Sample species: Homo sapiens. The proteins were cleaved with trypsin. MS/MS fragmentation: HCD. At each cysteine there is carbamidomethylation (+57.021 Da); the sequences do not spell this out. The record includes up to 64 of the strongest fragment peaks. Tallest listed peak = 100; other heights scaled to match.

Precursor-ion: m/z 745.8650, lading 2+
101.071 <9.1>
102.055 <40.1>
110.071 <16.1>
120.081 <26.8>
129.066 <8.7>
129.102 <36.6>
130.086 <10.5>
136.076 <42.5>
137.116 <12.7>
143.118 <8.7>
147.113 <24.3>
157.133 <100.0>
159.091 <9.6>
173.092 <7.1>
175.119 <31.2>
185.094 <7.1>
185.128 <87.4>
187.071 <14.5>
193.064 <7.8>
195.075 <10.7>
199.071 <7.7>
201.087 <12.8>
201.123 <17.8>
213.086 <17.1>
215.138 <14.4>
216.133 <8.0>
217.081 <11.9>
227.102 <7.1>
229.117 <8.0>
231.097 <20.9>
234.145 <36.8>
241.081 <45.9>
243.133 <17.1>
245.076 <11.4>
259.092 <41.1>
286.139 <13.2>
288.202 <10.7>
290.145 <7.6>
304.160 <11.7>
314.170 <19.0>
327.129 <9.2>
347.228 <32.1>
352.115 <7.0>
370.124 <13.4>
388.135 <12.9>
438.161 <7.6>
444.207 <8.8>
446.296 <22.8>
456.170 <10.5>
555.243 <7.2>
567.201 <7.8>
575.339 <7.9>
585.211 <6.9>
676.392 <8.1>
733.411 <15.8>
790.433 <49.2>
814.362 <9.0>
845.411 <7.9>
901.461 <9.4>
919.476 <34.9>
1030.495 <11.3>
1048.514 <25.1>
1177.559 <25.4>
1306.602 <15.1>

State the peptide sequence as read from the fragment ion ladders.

Precursor: m/z 745.8650; charge: 2+; neutral mass: 1489.715 Da.

y series (read from the C-terminus; start 19.018, water plus a proton):
y1 147.113: +128.095 = K
y2 234.145: +87.032 = S
y3 347.228: +113.083 = L/I
y4 446.296: +99.068 = V
y5 575.339: +129.043 = E
y6 676.392: +101.053 = T
y7 733.411: +57.019 = G
y8 790.433: +57.022 = G
y9 919.476: +129.043 = E
y10 1048.514: +129.038 = E
y11 1177.559: +129.045 = E
y12 1306.602: +129.043 = E
Last y ion to whole peptide (MH+): 184.12 = a gap, perhaps A + L/I

b ladder from the N-terminus, baseline proton = 1.007:
b2 185.128: +184.121 = a gap, perhaps A + L/I
b3 314.170: +129.042 = E

Partial sequence: [184.121 Da]EEEEGGTEVLSK. Any L could be I.

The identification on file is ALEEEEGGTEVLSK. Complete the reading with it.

184.121 Da is AL, whose residues add up to 184.121.
Calculated mass 1489.715 Da; observed 1489.715 Da.

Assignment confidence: high, 99%
Ion assignments: 157.133 [a2]; 185.128 [b2]; 790.433 [y8]; 241.081 [internal EE-H2O]; 259.092 [internal EE]; 102.055 [Imm-E]; 234.145 [y2]; 129.102 [y1-H2O]; 919.476 [y9]; 347.228 [y3]; 1177.559 [y11]; 1048.514 [y10]; 147.113 [y1]; 446.296 [y4]; 231.097 [internal TE]; 314.170 [b3]; 201.123 [internal LS]; 213.086 [internal TE-H2O]; 243.133 [internal LE]; 733.411 [y7]; 1306.602 [y12]; 187.071 [internal EG]; 215.138 [internal LE-CO]; 370.124 [internal EEE-H2O]; 388.135 [internal EEE]; 1030.495 [y10-H2O]; 130.086 [y1-NH3]; 901.461 [y9-H2O]; 676.392 [y6]; 216.133 [y2-H2O]; 229.117 [internal EV]; 575.339 [y5]